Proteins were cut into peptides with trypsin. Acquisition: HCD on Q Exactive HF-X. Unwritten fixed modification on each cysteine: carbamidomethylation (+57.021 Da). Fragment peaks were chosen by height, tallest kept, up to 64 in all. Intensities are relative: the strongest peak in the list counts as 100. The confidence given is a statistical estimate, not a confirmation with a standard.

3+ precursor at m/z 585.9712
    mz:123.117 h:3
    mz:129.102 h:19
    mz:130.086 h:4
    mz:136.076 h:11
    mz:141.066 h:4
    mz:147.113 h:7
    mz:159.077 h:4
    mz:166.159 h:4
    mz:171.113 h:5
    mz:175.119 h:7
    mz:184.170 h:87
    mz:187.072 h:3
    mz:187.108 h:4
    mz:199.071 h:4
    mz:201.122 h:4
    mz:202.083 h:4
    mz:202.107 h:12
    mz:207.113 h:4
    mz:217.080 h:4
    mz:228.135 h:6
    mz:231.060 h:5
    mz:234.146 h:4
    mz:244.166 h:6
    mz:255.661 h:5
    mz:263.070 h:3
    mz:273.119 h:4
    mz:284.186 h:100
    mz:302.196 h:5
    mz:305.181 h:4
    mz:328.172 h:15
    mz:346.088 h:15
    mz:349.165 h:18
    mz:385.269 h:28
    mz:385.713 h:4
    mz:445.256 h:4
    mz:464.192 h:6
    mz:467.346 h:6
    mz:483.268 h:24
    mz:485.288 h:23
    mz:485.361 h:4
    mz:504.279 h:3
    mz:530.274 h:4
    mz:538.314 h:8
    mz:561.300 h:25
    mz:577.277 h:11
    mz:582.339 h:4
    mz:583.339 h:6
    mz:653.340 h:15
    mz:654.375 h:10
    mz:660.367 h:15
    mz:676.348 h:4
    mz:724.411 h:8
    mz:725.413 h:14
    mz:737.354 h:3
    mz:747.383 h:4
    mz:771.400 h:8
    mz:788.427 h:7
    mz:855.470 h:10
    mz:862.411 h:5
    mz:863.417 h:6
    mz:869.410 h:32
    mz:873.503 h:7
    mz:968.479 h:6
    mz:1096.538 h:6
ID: RGNPLDTDVQVGAQASK
Probability correct: 99%
Mods: none
Formula: C72H122N24O27
Calculated mass: 1754.8911 Da
Mass error: +0.4 ppm
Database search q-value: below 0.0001
Order taken from the database: R1-N3, P4-L5, T7-D8, A13-Q14
Marked peaks: 129.102 [y1-H2O], 130.086 [y1-NH3], 147.113 [y1], 228.135 [internal VGA], 234.146 [y2], 305.181 [y3], 328.172 [b3], 385.713 [y8-H2O²⁺], 504.279 [y5], 538.314 [b5], 561.300 [y6], 653.340 [b6], 660.367 [y7], 737.354 [b7-NH3], 771.400 [y8-NH3], 788.427 [y8], 869.410 [b8], 968.479 [b9], 1096.538 [b10]
Looks chimeric with: DDDVAAVPPGGR [z=2] - 175.119 [y1], 231.060 [b2], 346.088 [b3], 483.268 [y5], 582.339 [y6], 724.411 [y8]